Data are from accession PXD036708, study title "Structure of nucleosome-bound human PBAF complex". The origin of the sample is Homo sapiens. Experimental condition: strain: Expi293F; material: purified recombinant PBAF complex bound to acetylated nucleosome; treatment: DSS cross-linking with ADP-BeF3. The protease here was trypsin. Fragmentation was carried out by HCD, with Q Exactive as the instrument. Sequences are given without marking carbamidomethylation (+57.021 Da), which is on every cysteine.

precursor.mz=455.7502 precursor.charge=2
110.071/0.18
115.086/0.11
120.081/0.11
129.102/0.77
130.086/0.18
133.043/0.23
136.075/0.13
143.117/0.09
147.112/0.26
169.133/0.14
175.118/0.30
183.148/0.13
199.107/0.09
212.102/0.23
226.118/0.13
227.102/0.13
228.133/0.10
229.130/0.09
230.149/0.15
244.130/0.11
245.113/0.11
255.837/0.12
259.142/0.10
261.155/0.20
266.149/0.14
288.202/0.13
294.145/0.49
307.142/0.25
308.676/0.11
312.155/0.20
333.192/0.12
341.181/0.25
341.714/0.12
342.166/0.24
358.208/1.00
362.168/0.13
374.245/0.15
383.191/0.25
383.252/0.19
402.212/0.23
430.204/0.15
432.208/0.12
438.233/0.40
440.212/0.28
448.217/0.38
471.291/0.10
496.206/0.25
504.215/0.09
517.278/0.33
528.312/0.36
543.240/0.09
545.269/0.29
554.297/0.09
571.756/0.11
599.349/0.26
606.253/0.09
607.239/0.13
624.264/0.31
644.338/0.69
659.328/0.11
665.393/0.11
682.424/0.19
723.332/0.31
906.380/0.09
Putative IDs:
#1 [-18.0106]-ETVAGIPNK, 75%
Measured neutral mass: 909.486 Da
Explained peaks:
110.071/0.18 unassigned
115.086/0.11 unassigned
120.081/0.11 unassigned
129.102/0.77 y1-H2O
130.086/0.18 y1-NH3
133.043/0.23 unassigned
136.075/0.13 unassigned
143.117/0.09 unassigned
147.112/0.26 y1
169.133/0.14 unassigned
175.118/0.30 unassigned
183.148/0.13 unassigned
199.107/0.09 unassigned
212.102/0.23 unassigned
226.118/0.13 unassigned
227.102/0.13 unassigned
228.133/0.10 int(VAG)
229.130/0.09 unassigned
230.149/0.15 unassigned
244.130/0.11 y2-NH3
245.113/0.11 unassigned
255.837/0.12 unassigned
259.142/0.10 unassigned
261.155/0.20 y2
266.149/0.14 unassigned
288.202/0.13 unassigned
294.145/0.49 b3-H2O
307.142/0.25 unassigned
308.676/0.11 unassigned
312.155/0.20 b3
333.192/0.12 unassigned
341.181/0.25 y3-NH3
341.714/0.12 unassigned
342.166/0.24 unassigned
358.208/1.00 y3
362.168/0.13 unassigned
374.245/0.15 unassigned
383.191/0.25 b4
383.252/0.19 unassigned
402.212/0.23 unassigned
430.204/0.15 unassigned
432.208/0.12 unassigned
438.233/0.40 unassigned
440.212/0.28 b5
448.217/0.38 unassigned
471.291/0.10 y4
496.206/0.25 unassigned
504.215/0.09 unassigned
517.278/0.33 unassigned
528.312/0.36 y5
543.240/0.09 unassigned
545.269/0.29 unassigned
554.297/0.09 unassigned
571.756/0.11 unassigned
599.349/0.26 y6
606.253/0.09 unassigned
607.239/0.13 unassigned
624.264/0.31 unassigned
644.338/0.69 unassigned
659.328/0.11 unassigned
665.393/0.11 unassigned
682.424/0.19 unassigned
723.332/0.31 unassigned
906.380/0.09 unassigned